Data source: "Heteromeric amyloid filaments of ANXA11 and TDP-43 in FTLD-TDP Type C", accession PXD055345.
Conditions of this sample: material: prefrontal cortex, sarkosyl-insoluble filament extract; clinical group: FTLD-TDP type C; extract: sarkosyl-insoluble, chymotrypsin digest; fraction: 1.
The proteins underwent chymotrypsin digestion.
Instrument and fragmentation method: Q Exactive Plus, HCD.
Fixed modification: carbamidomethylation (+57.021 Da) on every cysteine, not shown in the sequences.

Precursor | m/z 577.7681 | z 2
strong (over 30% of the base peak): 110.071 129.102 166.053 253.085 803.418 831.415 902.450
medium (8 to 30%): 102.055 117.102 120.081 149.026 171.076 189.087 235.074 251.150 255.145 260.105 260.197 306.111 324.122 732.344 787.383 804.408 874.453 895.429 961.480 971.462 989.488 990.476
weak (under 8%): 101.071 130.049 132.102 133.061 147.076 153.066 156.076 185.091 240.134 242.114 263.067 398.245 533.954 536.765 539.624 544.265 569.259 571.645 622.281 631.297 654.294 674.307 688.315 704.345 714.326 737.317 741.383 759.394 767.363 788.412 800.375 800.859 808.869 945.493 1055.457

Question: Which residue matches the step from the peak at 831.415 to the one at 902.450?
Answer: Spacing 71.035 -> alanine (A), residue mass 71.037.

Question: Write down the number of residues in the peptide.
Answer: 10 residues in total.

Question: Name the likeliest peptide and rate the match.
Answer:
1. VCQRSTVASM[+15.9949], 99%

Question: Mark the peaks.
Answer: {"y2": 253.085, "y1": 166.053, "b8": 902.450, "b7": 831.415, "a7": 803.418, "b9": 989.488, "y3": 324.122, "a8": 874.453, "b6": 732.344, "y2-CH4SO": 189.087, "y2-H2O": 235.074, "y8": 895.429, "y3-H2O": 306.111, "b9-H2O": 971.462, "y1-CH4SO": 102.055, "b2": 260.105, "b4": 544.265, "imm(Q)": 101.071, "y9": 1055.457, "b5": 631.297, "a6": 704.345, "y7": 767.363, "precursor-NH3(2+)": 569.259}

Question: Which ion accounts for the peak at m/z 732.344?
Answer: Ion: b6. m/z: 732.344. Corresponds to the first 6 residues (VCQRST), charge 1+.

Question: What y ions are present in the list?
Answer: y1, y2, y3, y7, y8 and y9.